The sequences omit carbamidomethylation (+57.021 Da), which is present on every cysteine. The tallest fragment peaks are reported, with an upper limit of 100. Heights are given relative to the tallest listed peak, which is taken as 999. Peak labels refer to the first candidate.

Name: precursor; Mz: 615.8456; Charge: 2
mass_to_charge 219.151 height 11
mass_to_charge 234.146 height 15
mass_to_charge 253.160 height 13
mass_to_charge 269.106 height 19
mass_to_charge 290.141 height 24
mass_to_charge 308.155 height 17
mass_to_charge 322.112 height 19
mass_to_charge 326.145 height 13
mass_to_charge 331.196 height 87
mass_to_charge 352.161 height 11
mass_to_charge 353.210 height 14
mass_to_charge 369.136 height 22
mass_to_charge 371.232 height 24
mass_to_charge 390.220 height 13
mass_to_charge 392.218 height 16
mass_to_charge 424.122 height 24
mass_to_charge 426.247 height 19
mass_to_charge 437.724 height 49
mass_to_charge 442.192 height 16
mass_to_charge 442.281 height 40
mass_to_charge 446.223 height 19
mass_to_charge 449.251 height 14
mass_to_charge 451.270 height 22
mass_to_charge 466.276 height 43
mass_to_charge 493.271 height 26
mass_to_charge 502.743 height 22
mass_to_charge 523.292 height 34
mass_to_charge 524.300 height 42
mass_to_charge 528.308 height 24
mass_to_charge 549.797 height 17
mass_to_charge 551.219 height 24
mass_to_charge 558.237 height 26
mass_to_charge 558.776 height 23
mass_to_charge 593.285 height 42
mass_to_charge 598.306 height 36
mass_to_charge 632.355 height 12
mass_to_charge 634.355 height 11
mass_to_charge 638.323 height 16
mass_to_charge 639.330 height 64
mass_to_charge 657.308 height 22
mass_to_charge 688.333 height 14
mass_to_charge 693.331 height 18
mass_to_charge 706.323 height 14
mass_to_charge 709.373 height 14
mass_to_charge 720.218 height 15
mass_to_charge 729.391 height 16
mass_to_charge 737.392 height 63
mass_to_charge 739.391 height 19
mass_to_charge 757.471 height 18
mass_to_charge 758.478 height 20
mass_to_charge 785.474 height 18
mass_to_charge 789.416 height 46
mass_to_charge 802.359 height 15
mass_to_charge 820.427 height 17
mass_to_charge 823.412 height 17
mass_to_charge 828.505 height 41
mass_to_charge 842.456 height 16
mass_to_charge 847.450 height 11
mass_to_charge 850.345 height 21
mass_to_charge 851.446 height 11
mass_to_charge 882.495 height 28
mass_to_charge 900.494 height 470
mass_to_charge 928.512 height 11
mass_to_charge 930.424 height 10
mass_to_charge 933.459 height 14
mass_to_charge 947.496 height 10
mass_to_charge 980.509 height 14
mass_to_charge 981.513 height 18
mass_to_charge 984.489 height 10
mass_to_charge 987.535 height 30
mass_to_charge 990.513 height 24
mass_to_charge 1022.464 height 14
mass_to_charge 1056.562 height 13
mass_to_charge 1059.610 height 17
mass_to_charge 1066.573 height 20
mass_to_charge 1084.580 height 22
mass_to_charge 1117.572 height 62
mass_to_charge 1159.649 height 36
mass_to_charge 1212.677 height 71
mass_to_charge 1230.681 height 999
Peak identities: 234.15 is y2 +SK | 331.20 is y3 +P | 446.22 is y4 +D | 593.29 is y5 +F | 789.42 is y7 +PV | 1159.65 is y10 +TIR | 442.28 is b4 | 785.47 is b7 +PVF | 900.49 is b8 +D | 1084.58 is b10 +PS | 882.50 is b8-H2O | 980.51 is b9-NH3 | 1066.57 is b10-H2O | 757.47 is a7 | 1230.68 is prec
Proposed sequence: ATIRPVFDPSK (confidence 99%)
Mods: none
Monoisotopic mass: 1229.6768 Da
Precursor mass error: -0.1 ppm
Source protein: Filamin-C (FLNC, Q14315)
Location: 1147-1157
Observed mass: 1229.677 Da
Residues whose order the peaks leave open: T2-R4, P5-V6

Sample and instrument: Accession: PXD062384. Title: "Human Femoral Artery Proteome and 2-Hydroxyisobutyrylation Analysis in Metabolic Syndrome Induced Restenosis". The sample is from Homo sapiens. Digestion enzyme: trypsin. The instrument was timsTOF Pro. Charge deconvolution was applied to those fragments whose charge was readable.